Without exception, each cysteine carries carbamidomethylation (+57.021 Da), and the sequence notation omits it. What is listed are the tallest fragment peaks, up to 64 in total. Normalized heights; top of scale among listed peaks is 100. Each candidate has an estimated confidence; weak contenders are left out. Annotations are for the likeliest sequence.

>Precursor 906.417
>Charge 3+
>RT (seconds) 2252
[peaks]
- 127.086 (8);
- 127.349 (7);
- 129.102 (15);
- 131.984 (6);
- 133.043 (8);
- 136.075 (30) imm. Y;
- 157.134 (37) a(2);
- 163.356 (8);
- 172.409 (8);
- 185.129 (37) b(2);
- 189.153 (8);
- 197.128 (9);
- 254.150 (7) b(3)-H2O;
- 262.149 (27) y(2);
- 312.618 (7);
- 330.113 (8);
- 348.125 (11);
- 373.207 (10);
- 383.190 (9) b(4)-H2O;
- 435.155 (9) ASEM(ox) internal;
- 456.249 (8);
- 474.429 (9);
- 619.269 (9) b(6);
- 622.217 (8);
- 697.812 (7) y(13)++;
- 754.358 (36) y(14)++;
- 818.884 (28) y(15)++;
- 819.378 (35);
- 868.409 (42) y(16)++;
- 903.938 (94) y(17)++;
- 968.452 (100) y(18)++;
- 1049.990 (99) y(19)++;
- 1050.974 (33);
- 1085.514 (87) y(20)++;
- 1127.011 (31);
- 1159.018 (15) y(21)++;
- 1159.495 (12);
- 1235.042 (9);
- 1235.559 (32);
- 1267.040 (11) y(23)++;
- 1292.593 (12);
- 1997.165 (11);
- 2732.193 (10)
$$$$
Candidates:
#1 IASEM(ox)AYEAVELTAAEMRGTGEESR (0.90)
PTMs: oxidation on M5; Molecular formula: C111H181N31O44S2; Species: Homo sapiens; Measured neutral mass: 2716.229 Da

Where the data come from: Sample: Homo sapiens. The sample: material: ejaculated spermatozoa. Digestion: trypsin. Fragmentation used: HCD.